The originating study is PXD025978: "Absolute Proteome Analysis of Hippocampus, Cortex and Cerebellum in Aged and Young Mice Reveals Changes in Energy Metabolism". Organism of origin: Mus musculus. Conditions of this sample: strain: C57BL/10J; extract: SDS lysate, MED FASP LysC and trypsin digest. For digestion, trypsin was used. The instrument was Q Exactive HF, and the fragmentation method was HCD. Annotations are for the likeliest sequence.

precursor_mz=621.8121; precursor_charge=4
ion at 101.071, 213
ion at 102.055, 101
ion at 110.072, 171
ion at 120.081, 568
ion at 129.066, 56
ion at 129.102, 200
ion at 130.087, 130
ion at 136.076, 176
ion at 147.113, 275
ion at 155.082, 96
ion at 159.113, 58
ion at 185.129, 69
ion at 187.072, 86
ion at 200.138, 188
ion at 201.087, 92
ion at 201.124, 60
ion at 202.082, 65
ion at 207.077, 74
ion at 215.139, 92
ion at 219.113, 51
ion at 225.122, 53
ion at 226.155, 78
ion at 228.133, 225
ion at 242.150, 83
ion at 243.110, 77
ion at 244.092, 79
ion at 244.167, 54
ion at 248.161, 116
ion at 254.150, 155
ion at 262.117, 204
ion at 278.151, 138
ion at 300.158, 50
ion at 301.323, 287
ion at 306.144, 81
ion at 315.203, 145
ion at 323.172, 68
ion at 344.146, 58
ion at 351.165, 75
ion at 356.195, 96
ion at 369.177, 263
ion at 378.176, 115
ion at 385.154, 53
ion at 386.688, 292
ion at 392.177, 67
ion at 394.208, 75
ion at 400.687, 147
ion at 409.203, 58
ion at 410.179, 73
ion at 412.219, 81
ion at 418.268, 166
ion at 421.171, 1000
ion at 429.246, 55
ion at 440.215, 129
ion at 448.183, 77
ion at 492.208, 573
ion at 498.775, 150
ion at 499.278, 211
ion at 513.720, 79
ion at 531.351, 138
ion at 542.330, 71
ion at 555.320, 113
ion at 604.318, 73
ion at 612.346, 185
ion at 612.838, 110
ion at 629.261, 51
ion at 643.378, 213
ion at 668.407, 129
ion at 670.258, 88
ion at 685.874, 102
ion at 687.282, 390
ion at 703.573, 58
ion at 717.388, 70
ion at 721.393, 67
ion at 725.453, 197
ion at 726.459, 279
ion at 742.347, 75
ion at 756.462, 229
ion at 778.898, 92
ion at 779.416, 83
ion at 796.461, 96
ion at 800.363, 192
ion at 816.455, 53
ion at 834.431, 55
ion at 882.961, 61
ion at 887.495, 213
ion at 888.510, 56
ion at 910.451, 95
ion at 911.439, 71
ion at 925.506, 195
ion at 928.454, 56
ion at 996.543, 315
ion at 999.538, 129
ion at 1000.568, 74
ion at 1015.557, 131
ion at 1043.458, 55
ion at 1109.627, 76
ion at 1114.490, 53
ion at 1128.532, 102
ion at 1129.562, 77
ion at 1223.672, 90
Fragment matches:
y1 +K 147.11
y2 +T 248.16
y4 +GL 418.27
y5 +L 531.35
y6 +H 668.41
y7 +Q 796.46
y8 +E 925.51
y9 +A 996.54
y9²⁺ 498.78
y10 +L 1109.63
y10²⁺ 555.32
y11 +N 1223.67
y11²⁺ 612.35
y12²⁺ +F 685.87
y13²⁺ +A 721.39
y14²⁺ +N(deam) 778.90
b2 +SN 202.08
b4 +AH 410.18
b6 +YN 687.28
b6²⁺ 344.15
b7 +L 800.36
b7²⁺ 400.69
b9 +QN(deam) 1043.46
b10 +A 1114.49
y1-H2O 129.10
y1-NH3 130.09
y4-NH3²⁺ 201.12
y15-NH3²⁺ 834.43
b6-NH3 670.26
b7-NH3²⁺ 392.18
b9-NH3²⁺ 513.72
internal NLQ 356.20
internal N(deam)AFN 448.18
Q immonium 101.07
E immonium 102.06
H immonium 110.07
F immonium 120.08
Y immonium 136.08
ID: SNAHYNLQN(deam)AFNLAEQHLGLTK [confident]
Mods: deamidation on N9
Precursor error: -0.0 ppm
Intensity explained: 40%
Cleavages seen: 17 of 21
Source protein: Spectrin beta chain, non-erythrocytic 1 (Sptbn1, Q62261)
Location: 228-249
Species: Mus musculus
Precursor neutral mass: 2483.219 Da